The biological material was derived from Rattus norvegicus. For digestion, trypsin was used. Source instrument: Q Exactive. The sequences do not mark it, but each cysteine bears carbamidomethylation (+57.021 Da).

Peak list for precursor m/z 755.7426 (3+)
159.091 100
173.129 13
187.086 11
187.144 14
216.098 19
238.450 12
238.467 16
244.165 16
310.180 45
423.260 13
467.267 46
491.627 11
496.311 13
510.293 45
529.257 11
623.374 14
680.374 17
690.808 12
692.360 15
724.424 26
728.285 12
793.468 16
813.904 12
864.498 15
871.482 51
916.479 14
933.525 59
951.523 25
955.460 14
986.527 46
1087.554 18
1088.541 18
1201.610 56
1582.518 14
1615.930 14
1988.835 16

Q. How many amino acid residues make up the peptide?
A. The peptide is 20 residues long.

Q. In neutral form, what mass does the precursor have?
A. 2264.206 Da, the result of (m/z minus 1.00728) times 3.

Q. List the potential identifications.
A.
* QLHSLTLASINTDFTLSLYK - very high

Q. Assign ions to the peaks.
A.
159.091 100 ?
173.129 13 ?
187.086 11 ?
187.144 14 ?
216.098 19 internal-NT
238.450 12 ?
238.467 16 ?
244.165 16 ?
310.180 45 y2
423.260 13 y3
467.267 46 b9-H2O²⁺
491.627 11 ?
496.311 13 ?
510.293 45 y4
529.257 11 ?
623.374 14 y5
680.374 17 b6
690.808 12 ?
692.360 15 y12-H2O²⁺
724.424 26 y6
728.285 12 ?
793.468 16 b7
813.904 12 ?
864.498 15 b8
871.482 51 y7
916.479 14 ?
933.525 59 b9-H2O
951.523 25 b9
955.460 14 ?
986.527 46 y8
1087.554 18 y9
1088.541 18 ?
1201.610 56 y10
1582.518 14 ?
1615.930 14 ?
1988.835 16 ?

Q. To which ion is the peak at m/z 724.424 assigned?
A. At m/z 724.424: y6, corresponding to the last 6 residues (TLSLYK), charge 1+.

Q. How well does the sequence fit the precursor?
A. Calculated m/z: 755.7424; error: +0.3 ppm.

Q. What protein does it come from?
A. Serine protease inhibitor A3K (Serpina3k, P05545), residues 39 to 58; it is shared, with other genes numbering 1.

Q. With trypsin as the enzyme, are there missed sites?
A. No site was missed.